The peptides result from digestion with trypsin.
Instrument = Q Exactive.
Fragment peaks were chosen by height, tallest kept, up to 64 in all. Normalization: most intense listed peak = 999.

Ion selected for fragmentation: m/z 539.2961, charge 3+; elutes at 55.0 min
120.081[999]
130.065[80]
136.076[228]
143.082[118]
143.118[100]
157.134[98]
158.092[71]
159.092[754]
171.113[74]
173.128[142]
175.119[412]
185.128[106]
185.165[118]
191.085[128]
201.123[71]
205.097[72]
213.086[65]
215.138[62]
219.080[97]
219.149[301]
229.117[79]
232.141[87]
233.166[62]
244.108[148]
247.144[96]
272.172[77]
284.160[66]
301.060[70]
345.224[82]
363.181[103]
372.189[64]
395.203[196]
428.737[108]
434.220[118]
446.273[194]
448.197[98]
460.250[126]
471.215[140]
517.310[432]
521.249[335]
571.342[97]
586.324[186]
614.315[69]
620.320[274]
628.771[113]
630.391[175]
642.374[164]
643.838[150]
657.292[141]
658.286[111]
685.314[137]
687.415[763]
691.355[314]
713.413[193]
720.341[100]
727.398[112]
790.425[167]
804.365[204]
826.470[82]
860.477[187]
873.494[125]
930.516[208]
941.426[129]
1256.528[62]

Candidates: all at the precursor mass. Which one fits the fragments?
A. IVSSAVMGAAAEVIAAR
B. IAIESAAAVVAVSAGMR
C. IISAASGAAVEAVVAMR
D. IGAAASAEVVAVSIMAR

The peptide is IAIESAAAVVAVSAGMR (B).

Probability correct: 0.90
Peak labels:
175.119: y1
521.249: y5
691.355: y7
620.320: y6
790.425: y8
434.220: y4
727.398: b8
185.128: b2
363.181: y3
157.134: a2
826.470: b9
158.092: y1-NH3